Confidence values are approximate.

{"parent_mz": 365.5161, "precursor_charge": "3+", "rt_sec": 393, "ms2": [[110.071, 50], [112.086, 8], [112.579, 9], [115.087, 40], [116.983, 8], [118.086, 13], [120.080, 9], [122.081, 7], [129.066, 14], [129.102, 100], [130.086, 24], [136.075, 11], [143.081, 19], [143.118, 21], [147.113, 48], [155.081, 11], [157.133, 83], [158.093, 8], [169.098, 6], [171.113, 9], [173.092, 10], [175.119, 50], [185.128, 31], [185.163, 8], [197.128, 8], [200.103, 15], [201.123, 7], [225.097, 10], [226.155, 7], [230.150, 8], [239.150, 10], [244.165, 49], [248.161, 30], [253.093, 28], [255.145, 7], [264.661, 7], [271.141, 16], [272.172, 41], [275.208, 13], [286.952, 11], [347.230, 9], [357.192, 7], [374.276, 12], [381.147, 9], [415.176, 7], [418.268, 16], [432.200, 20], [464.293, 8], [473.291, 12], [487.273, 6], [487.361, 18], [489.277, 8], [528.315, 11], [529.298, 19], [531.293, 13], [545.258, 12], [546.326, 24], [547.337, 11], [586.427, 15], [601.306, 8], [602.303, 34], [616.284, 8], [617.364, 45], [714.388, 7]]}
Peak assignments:
175.12: y1 +R
272.17: y2 +P
601.31: y5 +NNT
714.39: y6 +I
129.07: b2 +GA
381.15: b4 +DH
158.09: y1-NH3
255.15: y2-NH3
110.07: imm. H
112.09: imm. R-NH3
Proposed peptide: GADHINNTPR
How sure: 0.99
Mods: none | Elemental formula: C44H71N17O16 | Theoretical neutral mass: 1093.5265 Da | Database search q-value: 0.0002 | Order taken from the database: G1-A2, D3-H4, N6-T8

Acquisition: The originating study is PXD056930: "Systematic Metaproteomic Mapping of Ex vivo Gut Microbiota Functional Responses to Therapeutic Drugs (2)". Proteins were proteolysed with trypsin. Instrument: Orbitrap Exploris 480, HCD.